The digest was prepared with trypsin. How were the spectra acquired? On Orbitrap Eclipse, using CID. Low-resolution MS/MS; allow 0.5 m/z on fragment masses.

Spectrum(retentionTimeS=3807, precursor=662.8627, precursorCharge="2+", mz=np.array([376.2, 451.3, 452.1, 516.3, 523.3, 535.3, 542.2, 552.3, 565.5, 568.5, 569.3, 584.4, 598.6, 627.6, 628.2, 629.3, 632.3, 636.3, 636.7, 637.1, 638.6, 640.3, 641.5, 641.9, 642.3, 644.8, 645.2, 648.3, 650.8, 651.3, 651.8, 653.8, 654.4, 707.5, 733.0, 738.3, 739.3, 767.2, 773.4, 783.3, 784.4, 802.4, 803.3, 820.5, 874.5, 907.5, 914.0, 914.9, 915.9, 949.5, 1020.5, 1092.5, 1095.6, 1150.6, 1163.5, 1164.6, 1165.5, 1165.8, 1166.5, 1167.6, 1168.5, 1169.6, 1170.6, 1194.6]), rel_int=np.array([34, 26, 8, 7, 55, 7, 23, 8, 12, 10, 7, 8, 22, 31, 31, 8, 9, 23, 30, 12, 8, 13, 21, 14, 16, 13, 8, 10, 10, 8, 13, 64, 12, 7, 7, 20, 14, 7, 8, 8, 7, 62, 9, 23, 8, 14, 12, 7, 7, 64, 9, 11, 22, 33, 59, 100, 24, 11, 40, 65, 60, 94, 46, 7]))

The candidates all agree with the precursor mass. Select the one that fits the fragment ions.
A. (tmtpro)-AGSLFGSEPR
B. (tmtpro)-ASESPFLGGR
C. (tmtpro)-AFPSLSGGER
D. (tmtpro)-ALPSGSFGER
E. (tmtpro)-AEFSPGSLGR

Select C ((tmtpro)-AFPSLSGGER). How many b and y ions does each candidate match? 3 for A, 4 for B, 8 for C, 4 for D and 5 for E.

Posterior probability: 0.99
Labelled peaks:
376.2	b1
523.3	b2
653.8	precursor-H2O(2+)
707.5	b4
802.4	y8
803.3	y8 M+1
820.5	b5
907.5	b6
949.5	y9
1150.6	b9